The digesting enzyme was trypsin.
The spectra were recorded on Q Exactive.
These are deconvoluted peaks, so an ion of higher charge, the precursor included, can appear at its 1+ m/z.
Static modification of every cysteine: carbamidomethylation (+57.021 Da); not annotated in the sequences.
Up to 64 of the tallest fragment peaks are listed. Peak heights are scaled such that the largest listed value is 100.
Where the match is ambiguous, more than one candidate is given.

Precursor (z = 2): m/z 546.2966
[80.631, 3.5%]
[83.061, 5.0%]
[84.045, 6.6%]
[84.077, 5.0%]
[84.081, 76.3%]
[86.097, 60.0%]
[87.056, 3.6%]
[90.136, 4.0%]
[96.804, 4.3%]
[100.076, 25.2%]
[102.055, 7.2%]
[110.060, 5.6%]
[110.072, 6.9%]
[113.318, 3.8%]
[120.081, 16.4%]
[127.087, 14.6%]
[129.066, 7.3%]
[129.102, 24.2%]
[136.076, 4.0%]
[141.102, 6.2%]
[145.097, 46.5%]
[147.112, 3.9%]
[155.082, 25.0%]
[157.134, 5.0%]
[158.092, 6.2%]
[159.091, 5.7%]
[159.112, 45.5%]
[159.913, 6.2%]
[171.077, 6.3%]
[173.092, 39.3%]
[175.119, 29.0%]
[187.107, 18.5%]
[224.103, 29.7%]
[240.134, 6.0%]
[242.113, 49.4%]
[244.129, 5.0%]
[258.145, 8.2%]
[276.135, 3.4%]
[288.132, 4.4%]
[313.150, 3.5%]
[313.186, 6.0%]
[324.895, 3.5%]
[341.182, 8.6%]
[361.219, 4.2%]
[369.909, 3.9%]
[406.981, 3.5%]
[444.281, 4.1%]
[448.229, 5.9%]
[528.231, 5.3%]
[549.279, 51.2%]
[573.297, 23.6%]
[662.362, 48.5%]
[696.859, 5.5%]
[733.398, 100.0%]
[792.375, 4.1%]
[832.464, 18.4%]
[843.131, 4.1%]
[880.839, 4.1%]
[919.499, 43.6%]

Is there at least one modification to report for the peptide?
No reportable modification.

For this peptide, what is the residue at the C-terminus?
Arginine, R.

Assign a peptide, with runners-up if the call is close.
ATSVALTWSR
Confidence: almost certain

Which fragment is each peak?
175.119 y(1)
448.229 y(3)
549.279 y(4)
662.362 y(5)
733.398 y(6)
832.464 y(7)
919.499 y(8)
173.092 b(2)
158.092 y(1)-NH3
155.082 b(2)-H2O
242.113 b(3)-H2O
341.182 b(4)-H2O
145.097 a(2)
159.112 int. SV-CO
187.107 int. SV
240.134 int. SVA-H2O
258.145 int. SVA
288.132 int. TW
86.097 imm. L/I
159.091 imm. W

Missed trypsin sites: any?
Zero missed sites.

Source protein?
Contactin-1 (CNTN1, Q12860), residues 617 to 626.